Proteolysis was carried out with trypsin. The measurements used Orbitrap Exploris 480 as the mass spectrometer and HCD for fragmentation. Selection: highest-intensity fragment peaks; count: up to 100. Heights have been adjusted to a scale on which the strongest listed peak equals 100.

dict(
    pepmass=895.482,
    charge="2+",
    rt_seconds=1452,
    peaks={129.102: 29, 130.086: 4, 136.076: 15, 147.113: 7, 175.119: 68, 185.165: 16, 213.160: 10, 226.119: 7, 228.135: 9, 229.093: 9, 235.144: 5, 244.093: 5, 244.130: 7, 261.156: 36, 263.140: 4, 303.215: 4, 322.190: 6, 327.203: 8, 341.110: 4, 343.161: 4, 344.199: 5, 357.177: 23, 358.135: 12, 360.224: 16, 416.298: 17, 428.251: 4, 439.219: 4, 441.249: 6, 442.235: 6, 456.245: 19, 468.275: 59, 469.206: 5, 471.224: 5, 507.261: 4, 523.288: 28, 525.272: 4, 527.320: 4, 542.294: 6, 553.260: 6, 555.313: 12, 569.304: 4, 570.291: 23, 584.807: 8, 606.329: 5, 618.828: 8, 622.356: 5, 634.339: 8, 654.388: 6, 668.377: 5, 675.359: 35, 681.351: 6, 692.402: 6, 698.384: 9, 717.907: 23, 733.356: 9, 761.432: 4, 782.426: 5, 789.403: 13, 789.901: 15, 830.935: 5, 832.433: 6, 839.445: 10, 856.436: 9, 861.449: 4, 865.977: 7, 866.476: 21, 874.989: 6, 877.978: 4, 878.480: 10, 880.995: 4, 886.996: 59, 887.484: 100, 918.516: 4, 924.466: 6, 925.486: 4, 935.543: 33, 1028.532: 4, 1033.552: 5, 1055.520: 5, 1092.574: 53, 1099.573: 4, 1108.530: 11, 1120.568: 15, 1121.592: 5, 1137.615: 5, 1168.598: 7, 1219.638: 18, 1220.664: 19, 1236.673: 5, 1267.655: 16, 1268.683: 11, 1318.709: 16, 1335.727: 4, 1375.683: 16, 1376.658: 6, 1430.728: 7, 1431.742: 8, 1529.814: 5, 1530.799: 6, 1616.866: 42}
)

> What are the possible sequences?
- LVNNEKPEPFVYVNK - 0.99

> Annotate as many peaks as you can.
1092.574: y9 | 261.156: y2 | 675.359: y11^2+ | 129.102: y1-H2O | 523.288: y4 | 570.291: b5 | 866.476: y7 | 1220.664: y10 | 1267.655: b11 | 185.165: a2 | 360.224: y3 | 789.901: y13^2+ iso1 | 136.076: immonium Y | 789.403: y13^2+ | 358.135: NNE internal | 213.160: b2 | 733.356: PEPFVY internal | 698.384: b6 | 634.339: b11^2+ | 1431.742: b12 iso1 | 584.807: b10^2+ | 327.203: b3 | 147.113: y1 | 1430.728: b12 | 244.130: y2-NH3 | 1168.598: b10 | 553.260: b5-NH3 | 542.294: a5 | 681.351: b6-NH3 | 441.249: b4 | 344.199: PFV internal | 471.224: PEPF internal | 606.329: PFVYV internal | 1529.814: b13 | 622.356: y5 | 507.261: PFVY internal | 130.086: y1-NH3

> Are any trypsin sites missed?
No missed cleavages.

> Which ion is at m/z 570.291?
m/z 570.291 is labelled b5, which refers to the first 5 residues (LVNNE), charge 1+.